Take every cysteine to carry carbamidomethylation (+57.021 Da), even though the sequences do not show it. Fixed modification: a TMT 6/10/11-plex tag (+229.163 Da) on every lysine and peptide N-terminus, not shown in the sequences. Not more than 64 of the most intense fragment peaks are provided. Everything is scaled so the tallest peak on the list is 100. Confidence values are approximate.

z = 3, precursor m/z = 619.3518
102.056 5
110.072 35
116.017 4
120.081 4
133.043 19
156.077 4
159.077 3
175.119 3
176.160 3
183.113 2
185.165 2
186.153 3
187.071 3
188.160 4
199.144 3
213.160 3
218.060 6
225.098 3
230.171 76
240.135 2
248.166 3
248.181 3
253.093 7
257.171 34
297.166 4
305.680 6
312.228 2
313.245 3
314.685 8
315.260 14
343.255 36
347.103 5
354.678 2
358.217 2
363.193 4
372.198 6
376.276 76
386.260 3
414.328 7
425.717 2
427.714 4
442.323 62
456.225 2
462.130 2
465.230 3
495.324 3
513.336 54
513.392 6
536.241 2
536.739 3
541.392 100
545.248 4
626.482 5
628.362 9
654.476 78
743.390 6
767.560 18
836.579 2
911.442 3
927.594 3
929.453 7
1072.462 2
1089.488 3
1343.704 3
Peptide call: LVVLLCGEDDHK [high]
Modifications: only the fixed ones
Formula: C76[13C]8H140N18[15N]2O24S
Error: +3.0 ppm
Explained intensity: 93%
Protein match: Protein unc-45 homolog B (Unc45b, Q8CGY6)
Taxon: Mus musculus
Precursor neutral mass: 1855.034 Da
Order taken from the database: G7-E8
Marked peaks:
mz,ion
376.276,y1
513.336,y2
257.171,y2++
628.362,y3
314.685,y3++
743.390,y4
372.198,y4++
929.453,y6
465.230,y6++
1089.488,y7
545.248,y7++
343.255,b1
442.323,b2
541.392,b3
654.476,b4
767.560,b5
927.594,b6
1343.704,b10
495.324,y2-H2O
305.680,y3-H2O++
363.193,y4-H2O++
427.714,y5-H2O++
911.442,y6-H2O
456.225,y6-H2O++
1072.462,y7-NH3
536.241,y7-H2O++
315.260,a1
414.328,a2
513.392,a3
626.482,a4
159.077,internal GE-CO
185.165,internal VL-CO
187.071,internal GE
199.144,internal VV
213.160,internal VL
218.060,internal CG
225.098,internal DH-CO
253.093,internal DH
312.228,internal VVL
347.103,internal CGE
462.130,internal CGED
102.056,immonium E
110.072,immonium H
133.043,immonium C(cam)
230.171,tag ion
536.739,y7-H2O++ isotope

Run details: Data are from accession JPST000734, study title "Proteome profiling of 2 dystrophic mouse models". The sample is from Mus musculus. The protease here was trypsin. Run on Q Exactive, fragmented with HCD.